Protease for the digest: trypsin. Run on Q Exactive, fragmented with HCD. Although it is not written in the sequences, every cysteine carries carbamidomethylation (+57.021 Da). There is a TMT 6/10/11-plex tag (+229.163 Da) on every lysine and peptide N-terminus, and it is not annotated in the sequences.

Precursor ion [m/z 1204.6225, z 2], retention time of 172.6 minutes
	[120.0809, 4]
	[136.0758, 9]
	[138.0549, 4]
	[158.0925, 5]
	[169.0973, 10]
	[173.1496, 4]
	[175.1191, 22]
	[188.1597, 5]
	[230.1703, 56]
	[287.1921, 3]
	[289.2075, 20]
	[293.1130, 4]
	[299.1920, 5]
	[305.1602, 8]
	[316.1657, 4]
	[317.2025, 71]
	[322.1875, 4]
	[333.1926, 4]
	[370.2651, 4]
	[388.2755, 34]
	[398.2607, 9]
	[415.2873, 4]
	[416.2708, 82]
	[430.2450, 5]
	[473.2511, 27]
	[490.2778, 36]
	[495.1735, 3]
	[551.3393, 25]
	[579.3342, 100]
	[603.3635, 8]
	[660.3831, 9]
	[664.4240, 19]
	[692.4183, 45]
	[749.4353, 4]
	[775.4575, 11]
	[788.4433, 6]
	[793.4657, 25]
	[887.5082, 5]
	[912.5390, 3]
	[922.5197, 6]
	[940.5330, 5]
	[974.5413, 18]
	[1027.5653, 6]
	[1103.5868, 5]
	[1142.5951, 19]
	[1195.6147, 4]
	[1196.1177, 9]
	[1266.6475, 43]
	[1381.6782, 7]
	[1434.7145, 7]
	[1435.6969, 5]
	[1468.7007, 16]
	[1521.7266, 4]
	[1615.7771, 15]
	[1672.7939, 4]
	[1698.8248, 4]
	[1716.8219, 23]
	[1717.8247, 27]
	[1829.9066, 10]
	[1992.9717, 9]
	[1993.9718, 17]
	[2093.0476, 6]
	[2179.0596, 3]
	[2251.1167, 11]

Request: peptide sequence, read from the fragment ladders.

In neutral form, the 2+ precursor at m/z 1204.6225 has a mass of 2407.230 Da.

The y ions, taken from the C-terminus, build up from water plus a proton (19.018):
y1 175.1191: +156.1013 = R
y2 322.1875: +147.0684 = F
y4 490.2778: +168.0903 = a gap (could be A + P, in either order)
y5 603.3635: +113.0857 = L/I
y6 660.3831: +57.0196 = G
y7 788.4433: +128.0602 = Q
y8 887.5082: +99.0649 = V
y9 974.5413: +87.0331 = S
y10 1103.5868: +129.0455 = E
y11 1266.6475: +163.0607 = Y
y12 1381.6782: +115.0307 = D
y13 1468.7007: +87.0225 = S
y14 1615.7771: +147.0764 = F
y15 1716.8219: +101.0448 = T
y16 1829.9066: +113.0847 = L/I
y17 1992.9717: +163.0651 = Y
From: last y ion; to: whole peptide (MH+); difference: 415.27 = a gap (could be S + V, after taking off the terminal +229.16, in either order)

b fragments, read from the N-terminus, starting with one proton (1.007):
b1 317.2025: +316.1952 = S with the terminal +229.16
b2 416.2708: +99.0683 = V
b3 579.3342: +163.0634 = Y
b4 692.4183: +113.0841 = L/I
b5 793.4657: +101.0474 = T
b6 940.5330: +147.0673 = F
b7 1027.5653: +87.0323 = S
b8 1142.5951: +115.0298 = D
b ion 1521.7266: +379.1315 = residues not identified by this step

Combined: SVYLTFSDYESVQGL(168.0903 Da)FR. These steps give only the mass of each gap. L stands for leucine or isoleucine, which have the same mass.

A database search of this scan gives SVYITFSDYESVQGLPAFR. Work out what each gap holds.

168.0903: PA, 168.090 by calculation
Total: 2407.226 Da calculated, 2407.230 Da from the precursor.

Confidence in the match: near certain, 99%
Peak annotations: {"120.0809": "imm F", "136.0758": "imm Y", "158.0925": "y1-NH3", "169.0973": "int PA", "175.1191": "y1", "230.1703": "whole tag", "289.2075": "a1", "293.1130": "int YE", "305.1602": "y2-NH3", "316.1657": "int PAF", "317.2025": "b1", "322.1875": "y2", "388.2755": "a2", "398.2607": "b2-H2O", "416.2708": "b2", "473.2511": "y4-NH3", "490.2778": "y4", "495.1735": "int SDYE", "551.3393": "a3", "579.3342": "b3", "603.3635": "y5", "660.3831": "y6", "664.4240": "a4", "692.4183": "b4", "775.4575": "b5-H2O", "788.4433": "y7", "793.4657": "b5", "887.5082": "y8", "912.5390": "a6", "922.5197": "b6-H2O", "940.5330": "b6", "974.5413": "y9", "1027.5653": "b7", "1103.5868": "y10", "1142.5951": "b8", "1195.6147": "p-H2O 2+", "1196.1177": "p-NH3 2+", "1266.6475": "y11", "1381.6782": "y12", "1468.7007": "y13", "1521.7266": "b11", "1615.7771": "y14", "1698.8248": "y15-H2O", "1716.8219": "y15", "1717.8247": "y15 13C", "1829.9066": "y16", "1992.9717": "y17", "1993.9718": "y17 13C"}